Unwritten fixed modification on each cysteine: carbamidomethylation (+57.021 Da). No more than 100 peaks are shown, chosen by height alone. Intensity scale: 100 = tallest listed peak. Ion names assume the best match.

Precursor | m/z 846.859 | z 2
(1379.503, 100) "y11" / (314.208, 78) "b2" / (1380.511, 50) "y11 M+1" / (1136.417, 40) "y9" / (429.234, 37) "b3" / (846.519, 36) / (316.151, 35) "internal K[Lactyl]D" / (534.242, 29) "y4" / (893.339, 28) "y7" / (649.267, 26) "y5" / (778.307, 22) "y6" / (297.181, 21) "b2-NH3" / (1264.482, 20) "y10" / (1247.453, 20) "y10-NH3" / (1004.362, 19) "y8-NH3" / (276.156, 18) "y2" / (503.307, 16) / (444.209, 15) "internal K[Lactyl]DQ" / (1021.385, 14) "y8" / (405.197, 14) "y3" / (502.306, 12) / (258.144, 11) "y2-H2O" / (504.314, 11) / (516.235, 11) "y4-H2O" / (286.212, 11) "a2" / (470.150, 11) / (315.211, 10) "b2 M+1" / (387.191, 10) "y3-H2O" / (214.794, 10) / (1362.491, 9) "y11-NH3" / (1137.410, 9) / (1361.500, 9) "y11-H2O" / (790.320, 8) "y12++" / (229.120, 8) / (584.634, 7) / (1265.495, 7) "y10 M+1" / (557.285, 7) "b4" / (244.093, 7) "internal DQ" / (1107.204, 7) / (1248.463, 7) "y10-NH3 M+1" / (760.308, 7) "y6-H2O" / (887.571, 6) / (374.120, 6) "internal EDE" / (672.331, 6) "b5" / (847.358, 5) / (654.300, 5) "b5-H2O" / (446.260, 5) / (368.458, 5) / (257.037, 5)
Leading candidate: LK[Lactyl]DQDQDEDEEEK
Confidence: fair, 75%

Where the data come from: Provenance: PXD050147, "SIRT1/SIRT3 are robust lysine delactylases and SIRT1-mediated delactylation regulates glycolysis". The sample material stems from Homo sapiens. Recorded for this sample: strain: HepG2; material: cells; health: hepatoblastoma; genotype: SIRT1 knockout; extract: lysine lactylation peptide enrichment (pan anti-Kla). The proteins had been digested by trypsin. Data were collected with HCD fragmentation on Q Exactive HF.